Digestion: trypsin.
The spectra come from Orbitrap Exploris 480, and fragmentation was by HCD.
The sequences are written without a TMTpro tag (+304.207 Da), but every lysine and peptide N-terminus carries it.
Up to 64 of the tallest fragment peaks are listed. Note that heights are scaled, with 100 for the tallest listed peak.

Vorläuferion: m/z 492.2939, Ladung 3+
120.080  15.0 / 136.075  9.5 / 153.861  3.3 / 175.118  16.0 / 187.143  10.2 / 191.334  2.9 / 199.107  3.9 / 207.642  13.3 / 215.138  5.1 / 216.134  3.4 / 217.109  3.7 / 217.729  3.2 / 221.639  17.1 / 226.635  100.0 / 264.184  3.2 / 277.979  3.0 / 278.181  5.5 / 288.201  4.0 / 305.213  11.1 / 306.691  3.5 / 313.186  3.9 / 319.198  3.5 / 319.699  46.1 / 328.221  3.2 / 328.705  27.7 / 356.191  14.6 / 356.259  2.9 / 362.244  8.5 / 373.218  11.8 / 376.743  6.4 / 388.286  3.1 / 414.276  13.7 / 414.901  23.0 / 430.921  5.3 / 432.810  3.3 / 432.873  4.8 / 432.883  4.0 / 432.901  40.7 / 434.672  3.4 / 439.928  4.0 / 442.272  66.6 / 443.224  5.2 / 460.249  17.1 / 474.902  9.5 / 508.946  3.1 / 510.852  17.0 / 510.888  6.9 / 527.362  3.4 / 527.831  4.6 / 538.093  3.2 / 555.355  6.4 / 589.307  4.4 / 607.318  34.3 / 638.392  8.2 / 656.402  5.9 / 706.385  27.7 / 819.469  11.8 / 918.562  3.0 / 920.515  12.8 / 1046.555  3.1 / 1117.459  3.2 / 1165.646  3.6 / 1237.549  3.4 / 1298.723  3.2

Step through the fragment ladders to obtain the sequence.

Neutral mass 1473.860 Da (precursor m/z 492.2939, 3+).

Reading the y ions from the C-terminus, with water plus a proton (19.018) as the start:
y1 175.118: +156.100 = R
y3 373.218: +198.100 = perhaps P + T (order unknown)
y4 460.249: +87.031 = S
y5 607.318: +147.069 = F
y6 706.385: +99.067 = V
y7 819.469: +113.084 = L/I
y8 920.515: +101.046 = T
Beyond the last y ion, up to the whole peptide (MH+): 554.35 = perhaps H + L/I, after taking off the terminal +304.21 (order unknown)

Starting from a proton (1.007), the b series reads from the N-terminus:
b1 442.272: +441.265 = H with the terminal +304.21
b2 555.355: +113.083 = L/I
b3 656.402: +101.047 = T

Together the steps give HLTLVFS[gap 198.100]R, with each open stretch written as its mass. L = Leu or Ile.

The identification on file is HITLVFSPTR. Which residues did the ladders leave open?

PT accounts for the 198.100 gap (calc. 198.100).
Its calculated mass is 1473.863 Da, and the precursor gives 1473.860.

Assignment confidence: 99%
Fragment annotation: 175.118 [y(1)]; 373.218 [y(3)]; 460.249 [y(4)]; 607.318 [y(5)]; 706.385 [y(6)]; 819.469 [y(7)]; 920.515 [y(8)]; 442.272 [b(1)]; 221.639 [b(1) 2+]; 555.355 [b(2)]; 278.181 [b(2) 2+]; 656.402 [b(3)]; 328.705 [b(3) 2+]; 356.191 [y(3)-NH3]; 443.224 [y(4)-NH3]; 589.307 [y(5)-H2O]; 638.392 [b(3)-H2O]; 319.699 [b(3)-H2O 2+]; 414.276 [a(1)]; 527.362 [a(2)]; 187.143 [IT-CO internal]; 199.107 [PT internal]; 215.138 [IT internal]; 328.221 [ITL internal]; 120.080 [F immonium]; 305.213 [whole tag]